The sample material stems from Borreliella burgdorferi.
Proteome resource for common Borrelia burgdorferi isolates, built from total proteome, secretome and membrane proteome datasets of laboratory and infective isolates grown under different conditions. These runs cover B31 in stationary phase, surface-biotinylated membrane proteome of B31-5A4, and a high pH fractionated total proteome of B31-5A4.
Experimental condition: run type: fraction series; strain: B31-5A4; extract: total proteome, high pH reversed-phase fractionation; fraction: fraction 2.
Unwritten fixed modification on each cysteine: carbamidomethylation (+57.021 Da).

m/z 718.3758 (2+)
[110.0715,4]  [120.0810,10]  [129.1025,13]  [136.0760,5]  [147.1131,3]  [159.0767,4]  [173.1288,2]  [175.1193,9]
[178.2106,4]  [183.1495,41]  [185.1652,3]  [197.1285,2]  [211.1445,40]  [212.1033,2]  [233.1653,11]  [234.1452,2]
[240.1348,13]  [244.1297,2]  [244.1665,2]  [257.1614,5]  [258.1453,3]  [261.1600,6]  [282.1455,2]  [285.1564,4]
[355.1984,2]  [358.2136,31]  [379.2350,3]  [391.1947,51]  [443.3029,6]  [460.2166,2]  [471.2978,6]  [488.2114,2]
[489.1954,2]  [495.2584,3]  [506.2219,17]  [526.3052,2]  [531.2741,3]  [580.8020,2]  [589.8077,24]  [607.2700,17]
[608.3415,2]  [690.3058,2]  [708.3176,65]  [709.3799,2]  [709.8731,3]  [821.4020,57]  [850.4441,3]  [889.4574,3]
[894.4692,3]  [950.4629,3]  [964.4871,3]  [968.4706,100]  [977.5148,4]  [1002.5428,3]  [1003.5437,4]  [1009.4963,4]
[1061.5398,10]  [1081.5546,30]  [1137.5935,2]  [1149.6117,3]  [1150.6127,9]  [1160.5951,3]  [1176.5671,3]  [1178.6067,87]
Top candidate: ASVPLFITTN[Deamidated]SER
Certainty: confident
Mods: deamidation on N10; Molecular formula: C63H102N16O22; Theoretical neutral mass: 1434.7355 Da; Precursor mass error: +1.1 ppm; Bond coverage: 10 of 12; Neutral mass: 1434.737 Da; Residues the ladder does not order: A1-S2, S11-E12
Peak labels:
[110.0715,4] [unknown]  [120.0810,10] [Imm-F]  [129.1025,13] [unknown]  [136.0760,5] [unknown]  [147.1131,3] [unknown]  [159.0767,4] [b2]  [173.1288,2] [unknown]  [175.1193,9] [y1]
[178.2106,4] [unknown]  [183.1495,41] [int(PL-CO)]  [185.1652,3] [unknown]  [197.1285,2] [int(VP)]  [211.1445,40] [int(PL)]  [212.1033,2] [unknown]  [233.1653,11] [int(LF-CO)]  [234.1452,2] [unknown]
[240.1348,13] [b3-H2O]  [244.1297,2] [unknown]  [244.1665,2] [unknown]  [257.1614,5] [unknown]  [258.1453,3] [b3]  [261.1600,6] [int(LF)]  [282.1455,2] [unknown]  [285.1564,4] [unknown]
[355.1984,2] [b4]  [358.2136,31] [int(PLF)]  [379.2350,3] [unknown]  [391.1947,51] [y3]  [443.3029,6] [unknown]  [460.2166,2] [unknown]  [471.2978,6] [int(PLFI)]  [488.2114,2] [y4-H2O]
[489.1954,2] [y4-NH3]  [495.2584,3] [unknown]  [506.2219,17] [y4]  [526.3052,2] [unknown]  [531.2741,3] [unknown]  [580.8020,2] [y10-H2O²⁺]  [589.8077,24] [y10²⁺]  [607.2700,17] [y5]
[608.3415,2] [unknown]  [690.3058,2] [y6-H2O]  [708.3176,65] [y6]  [709.3799,2] [unknown]  [709.8731,3] [unknown]  [821.4020,57] [y7]  [850.4441,3] [unknown]  [889.4574,3] [unknown]
[894.4692,3] [unknown]  [950.4629,3] [y8-H2O]  [964.4871,3] [unknown]  [968.4706,100] [y8]  [977.5148,4] [unknown]  [1002.5428,3] [unknown]  [1003.5437,4] [unknown]  [1009.4963,4] [unknown]
[1061.5398,10] [unknown]  [1081.5546,30] [y9]  [1137.5935,2] [unknown]  [1149.6117,3] [unknown]  [1150.6127,9] [unknown]  [1160.5951,3] [y10-H2O]  [1176.5671,3] [unknown]  [1178.6067,87] [y10]